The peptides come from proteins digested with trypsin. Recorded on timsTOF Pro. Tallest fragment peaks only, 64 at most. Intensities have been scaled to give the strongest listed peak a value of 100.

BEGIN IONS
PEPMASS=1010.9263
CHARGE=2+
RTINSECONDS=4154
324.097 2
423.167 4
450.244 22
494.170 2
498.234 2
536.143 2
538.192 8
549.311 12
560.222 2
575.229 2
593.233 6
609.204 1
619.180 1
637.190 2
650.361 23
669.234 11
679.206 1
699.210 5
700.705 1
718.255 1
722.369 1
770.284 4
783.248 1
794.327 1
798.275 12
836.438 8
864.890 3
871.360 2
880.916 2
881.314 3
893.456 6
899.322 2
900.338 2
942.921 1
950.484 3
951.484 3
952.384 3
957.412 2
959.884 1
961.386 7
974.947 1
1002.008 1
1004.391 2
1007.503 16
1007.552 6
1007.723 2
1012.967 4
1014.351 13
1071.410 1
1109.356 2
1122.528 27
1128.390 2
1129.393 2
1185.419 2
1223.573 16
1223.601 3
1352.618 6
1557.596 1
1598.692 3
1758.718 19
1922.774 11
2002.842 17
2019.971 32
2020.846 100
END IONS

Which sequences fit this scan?
VYC(cam)DMETDGGGWTVFQR [very high]

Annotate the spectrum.
y3 (450.244), y4 (549.311), y5 (650.361), y6 (836.438), y7 (893.456), y8 (950.484), y9 (1007.503), y10 (1122.528), y11 (1223.573), y12 (1352.618), y14 (1598.692), y15 (1758.718), y16^2 (961.386), b3 (423.167), b4 (538.192), b5 (669.234), b6 (798.275), b7 (899.322), b8 (1014.351), b10 (1128.390), b11 (1185.419), y16-H2O^2 (952.384), b7-H2O (881.314), a6 (770.284), precursor (2020.846), int(C(cam)DME) (536.143), y8 M+1 (951.484), b10 M+1 (1129.393)

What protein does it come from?
Tenascin (tnxba, A0A6P6R3V8, Carassius auratus), residues 1175 to 1191; the same sequence is also encoded elsewhere (other genes: 16).